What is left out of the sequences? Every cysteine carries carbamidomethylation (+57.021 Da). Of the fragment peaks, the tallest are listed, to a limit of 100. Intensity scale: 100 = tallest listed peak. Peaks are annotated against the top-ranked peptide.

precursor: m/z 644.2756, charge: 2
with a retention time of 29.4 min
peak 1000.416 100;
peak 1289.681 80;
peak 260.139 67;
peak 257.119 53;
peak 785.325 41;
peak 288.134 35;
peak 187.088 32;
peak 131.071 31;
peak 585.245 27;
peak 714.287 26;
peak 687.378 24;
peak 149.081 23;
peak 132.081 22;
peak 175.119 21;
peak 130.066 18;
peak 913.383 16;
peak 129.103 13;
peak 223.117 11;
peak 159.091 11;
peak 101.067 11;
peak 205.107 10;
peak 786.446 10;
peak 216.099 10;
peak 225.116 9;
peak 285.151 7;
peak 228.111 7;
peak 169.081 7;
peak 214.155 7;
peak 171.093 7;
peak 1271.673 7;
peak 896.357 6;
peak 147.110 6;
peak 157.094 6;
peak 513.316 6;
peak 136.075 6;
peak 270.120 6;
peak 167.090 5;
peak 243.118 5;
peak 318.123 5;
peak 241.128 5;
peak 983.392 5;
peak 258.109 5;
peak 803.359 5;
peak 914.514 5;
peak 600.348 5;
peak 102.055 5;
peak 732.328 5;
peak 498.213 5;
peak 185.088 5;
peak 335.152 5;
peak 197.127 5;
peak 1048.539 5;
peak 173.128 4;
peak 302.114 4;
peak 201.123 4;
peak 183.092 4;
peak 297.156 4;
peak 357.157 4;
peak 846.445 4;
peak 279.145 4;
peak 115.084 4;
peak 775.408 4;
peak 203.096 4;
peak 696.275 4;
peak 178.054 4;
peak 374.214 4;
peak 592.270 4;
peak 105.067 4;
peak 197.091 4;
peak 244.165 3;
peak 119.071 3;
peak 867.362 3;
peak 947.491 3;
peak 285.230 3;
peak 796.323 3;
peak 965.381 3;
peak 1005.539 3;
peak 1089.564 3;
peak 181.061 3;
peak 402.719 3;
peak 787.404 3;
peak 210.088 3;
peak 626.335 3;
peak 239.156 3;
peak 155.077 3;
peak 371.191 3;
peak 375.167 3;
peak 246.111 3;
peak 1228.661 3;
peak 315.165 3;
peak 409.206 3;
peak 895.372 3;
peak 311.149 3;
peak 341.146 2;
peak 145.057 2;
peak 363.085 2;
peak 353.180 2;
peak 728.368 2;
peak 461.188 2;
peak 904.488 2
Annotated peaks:
| m/z | ion |
|---|---|
| 175.119 | y1 |
| 335.152 | y2 |
| 498.213 | y3 |
| 585.245 | y4 |
| 714.287 | y5 |
| 785.325 | y6 |
| 913.383 | y7 |
| 1000.416 | y8 |
| 288.134 | b2 |
| 375.167 | b3 |
| 318.123 | y2-NH3 |
| 696.275 | y5-H2O |
| 895.372 | y7-H2O |
| 896.357 | y7-NH3 |
| 983.392 | y8-NH3 |
| 270.120 | b2-H2O |
| 357.157 | b3-H2O |
| 260.139 | a2 |
| 102.055 | E immonium |
| 136.075 | Y immonium |
| 159.091 | W immonium |
Top candidate: TWSQAESYCR
Confidence: 0.99
Mods: only the fixed ones | Mass error: +1.3 ppm | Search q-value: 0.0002 | Source protein: Cell wall hydroxyproline-rich glycoprotein (LOC112281197, A0A2K1KM26) | Observed mass: 1286.537 Da | Order taken from the database: T1-W2

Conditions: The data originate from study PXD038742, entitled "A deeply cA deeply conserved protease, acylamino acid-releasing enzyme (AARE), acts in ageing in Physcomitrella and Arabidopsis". The sample: organism: Physcomitrella patens. Digested with trypsin. The mass spectrometer used for acquisition was Q Exactive.